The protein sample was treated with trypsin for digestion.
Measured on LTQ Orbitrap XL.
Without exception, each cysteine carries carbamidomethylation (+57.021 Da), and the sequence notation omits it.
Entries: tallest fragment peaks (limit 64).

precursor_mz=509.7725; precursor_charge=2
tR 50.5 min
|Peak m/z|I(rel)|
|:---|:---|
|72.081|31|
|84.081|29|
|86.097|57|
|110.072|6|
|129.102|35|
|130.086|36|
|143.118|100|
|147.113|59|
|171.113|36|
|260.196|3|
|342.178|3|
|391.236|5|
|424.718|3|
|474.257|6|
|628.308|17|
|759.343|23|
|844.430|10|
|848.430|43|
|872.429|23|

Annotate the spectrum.
72.081 = imm(V), 84.081 = imm(K-NH3), 86.097 = imm(L/I), 129.102 = y1-H2O, 130.086 = y1-NH3, 143.118 = a2, 147.113 = y1, 171.113 = b2, 260.196 = y2, 391.236 = y3, 424.718 = y7++, 474.257 = y8++, 628.308 = b6, 759.343 = b7, 844.430 = a8, 848.430 = y7, 872.429 = b8

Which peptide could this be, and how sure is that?
- AVADRDMLK, 0.99

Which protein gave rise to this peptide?
Skp-like protein (PP_1600, Q88MH1), residues 110 to 118.

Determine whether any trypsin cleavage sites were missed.
The peptide has 1, after R5.

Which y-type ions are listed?
y1, y2, y3, y7 and y8.